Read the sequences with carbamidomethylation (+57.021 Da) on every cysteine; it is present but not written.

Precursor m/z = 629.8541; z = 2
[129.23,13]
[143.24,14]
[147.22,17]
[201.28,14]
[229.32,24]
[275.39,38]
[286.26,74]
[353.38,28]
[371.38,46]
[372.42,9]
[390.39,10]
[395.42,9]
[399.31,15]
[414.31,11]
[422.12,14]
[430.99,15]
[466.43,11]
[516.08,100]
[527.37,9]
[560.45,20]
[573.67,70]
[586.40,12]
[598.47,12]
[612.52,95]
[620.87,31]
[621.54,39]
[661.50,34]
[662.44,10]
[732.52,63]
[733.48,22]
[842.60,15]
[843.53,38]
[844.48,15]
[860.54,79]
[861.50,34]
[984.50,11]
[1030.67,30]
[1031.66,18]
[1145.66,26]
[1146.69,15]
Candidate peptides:
  IDGIQATGLDKK	99%
Calculated mass: 1257.6929 Da; Error: +0.6 ppm; Bonds covered: 10 of 11; Observed mass: 1257.694 Da; Residues the ladder does not order: G8-L9
Peaks accounted for: 129.23 y1-H2O, 147.22 y1, 201.28 a2, 229.32 b2, 275.39 y2, 286.26 b3, 371.38 a4, 390.39 y3, 399.31 b4, 430.99 y8^2, 516.08 y10^2, 527.37 b5, 560.45 y5, 573.67 y11^2, 598.47 b6, 620.87 parent-H2O^2, 661.50 y6, 662.44 y6 M+1, 732.52 y7, 733.48 y7 M+1, 842.60 y8-H2O, 843.53 y8-NH3, 844.48 y8-NH3 M+1, 860.54 y8, 861.50 y8 M+1, 984.50 b10, 1030.67 y10, 1031.66 y10 M+1, 1145.66 y11, 1146.69 y11 M+1

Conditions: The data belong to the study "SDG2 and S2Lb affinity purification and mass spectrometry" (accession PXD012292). The sample was prepared from Arabidopsis thaliana. Sample details: material: seedlings; time: 10 days old. The proteins were cleaved with trypsin. These spectra were measured on Orbitrap Fusion. MS2 resolution: low (0.5 m/z tolerance).